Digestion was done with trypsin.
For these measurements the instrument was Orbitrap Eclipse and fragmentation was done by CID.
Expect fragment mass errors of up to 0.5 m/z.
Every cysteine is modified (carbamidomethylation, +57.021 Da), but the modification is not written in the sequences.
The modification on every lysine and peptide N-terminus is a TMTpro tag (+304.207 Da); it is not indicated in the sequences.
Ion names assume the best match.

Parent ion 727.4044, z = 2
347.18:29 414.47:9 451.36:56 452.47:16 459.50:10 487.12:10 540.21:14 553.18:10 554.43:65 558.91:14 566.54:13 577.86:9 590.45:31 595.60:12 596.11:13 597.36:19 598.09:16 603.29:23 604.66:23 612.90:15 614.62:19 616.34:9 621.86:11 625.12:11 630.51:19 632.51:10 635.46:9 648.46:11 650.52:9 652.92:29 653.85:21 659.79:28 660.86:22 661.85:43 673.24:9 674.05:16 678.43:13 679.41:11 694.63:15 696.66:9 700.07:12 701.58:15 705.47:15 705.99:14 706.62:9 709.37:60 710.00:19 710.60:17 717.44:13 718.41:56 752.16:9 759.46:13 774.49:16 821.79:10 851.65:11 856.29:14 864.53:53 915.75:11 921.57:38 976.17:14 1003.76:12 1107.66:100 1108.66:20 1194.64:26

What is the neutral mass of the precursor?
1452.794 Da, obtained as 2 × (m/z − 1.00728).

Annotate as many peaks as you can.
347.18 -> y3 +SQL, 590.45 -> y5 +GW, 717.44 -> b4, 864.53 -> b5 +F, 921.57 -> b6 +G, 1107.66 -> b7 +W, 1194.64 -> b8 +S, 718.41 -> precursor-H2O++, 1108.66 -> b7 13C

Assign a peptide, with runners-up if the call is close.
LADLFGWSQL
Reliability: 99%

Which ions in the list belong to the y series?
y3 and y5.

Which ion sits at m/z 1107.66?
That peak, m/z 1107.66, is b7: the first 7 residues (LADLFGW), charge 1+.

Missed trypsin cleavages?
None were missed.

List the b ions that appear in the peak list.
b4, b5, b6, b7 and b8.